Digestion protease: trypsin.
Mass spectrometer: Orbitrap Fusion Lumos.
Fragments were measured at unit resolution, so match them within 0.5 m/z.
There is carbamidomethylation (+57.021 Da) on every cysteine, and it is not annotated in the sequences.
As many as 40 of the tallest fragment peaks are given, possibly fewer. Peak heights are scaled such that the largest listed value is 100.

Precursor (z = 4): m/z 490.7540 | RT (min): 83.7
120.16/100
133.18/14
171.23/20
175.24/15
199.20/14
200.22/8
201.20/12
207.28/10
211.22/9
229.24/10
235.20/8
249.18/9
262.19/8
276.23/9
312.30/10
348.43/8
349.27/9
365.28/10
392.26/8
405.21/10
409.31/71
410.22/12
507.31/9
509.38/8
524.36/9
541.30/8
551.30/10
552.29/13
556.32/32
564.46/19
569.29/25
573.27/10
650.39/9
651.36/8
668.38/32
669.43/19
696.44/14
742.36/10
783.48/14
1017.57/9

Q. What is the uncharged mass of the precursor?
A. The neutral mass is 1958.987 Da, from (m/z − 1.00728) × 4.

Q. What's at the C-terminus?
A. Residue: arginine (R).

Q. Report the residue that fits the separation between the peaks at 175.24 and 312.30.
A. That is a gap of 137.06, so it matches histidine (H) (residue mass 137.06).

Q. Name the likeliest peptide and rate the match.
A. QHVGFVFQSFNLFPHR (high, 99%)

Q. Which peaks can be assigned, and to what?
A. imm. F at 120.16; y1+ at 175.24; b2-NH3+ at 249.18; y2+ at 312.30; b3+ at 365.28; y3-NH3+ or y6++ at 392.26; b4-NH3+ at 405.21; y3+ at 409.31; y3+ isotope at 410.22; y8++ at 509.38; a5+ at 541.30; b5-H2O+ at 551.30; b5-NH3+ at 552.29; y4+ at 556.32; y9-H2O++ at 564.46; b5+ at 569.29; y9++ at 573.27; b6-H2O+ at 650.39; b6+ at 668.38; y5+ at 669.43; y11++ at 696.44; y6+ at 783.48; y8+ at 1017.57